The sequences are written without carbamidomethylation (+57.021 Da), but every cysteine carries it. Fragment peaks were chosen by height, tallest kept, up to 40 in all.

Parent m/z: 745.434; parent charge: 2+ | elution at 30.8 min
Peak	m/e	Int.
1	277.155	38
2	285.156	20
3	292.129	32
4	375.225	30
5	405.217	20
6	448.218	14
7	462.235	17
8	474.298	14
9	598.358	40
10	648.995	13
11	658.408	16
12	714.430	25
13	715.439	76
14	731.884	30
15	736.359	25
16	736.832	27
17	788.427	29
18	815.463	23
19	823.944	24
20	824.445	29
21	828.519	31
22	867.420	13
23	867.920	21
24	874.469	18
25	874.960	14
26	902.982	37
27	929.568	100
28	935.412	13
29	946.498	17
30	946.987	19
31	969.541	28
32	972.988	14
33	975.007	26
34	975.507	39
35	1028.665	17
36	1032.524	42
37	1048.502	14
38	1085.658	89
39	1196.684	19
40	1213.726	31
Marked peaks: 375.225 is y3 +VEK, 474.298 is y4 +V, 658.408 is y6 +AL, 715.439 is y7 +G, 828.519 is y8 +L, 929.568 is y9 +T, 1085.658 is y11 +GV, 1213.726 is y12 +Q, 277.155 is b2 +IY, 405.217 is b3 +Q, 462.235 is b4 +G, 598.358 is y12-18^2+, 285.156 is QGV internal, 292.129 is YQ internal, 448.218 is YQGV internal
Best match: IYQGVTLGALVVEK, high
PTMs: none; Elemental formula: C69H116N16O20; Calculated mass: 1488.8552 Da; Bonds covered: 9 of 13; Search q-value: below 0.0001; Source protein: Serine O-acetyltransferase (MXAN_1572, Q1DBZ9); Position in protein: 194-207; Organism: Myxococcus xanthus

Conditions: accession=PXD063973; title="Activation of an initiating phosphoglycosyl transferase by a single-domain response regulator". organism=Myxococcus xanthus DK 1622. Experimental condition: strain: DK1622 background; material: cells. Cleaved with trypsin. Acquisition details: instrument Orbitrap Exploris 480, fragmentation HCD.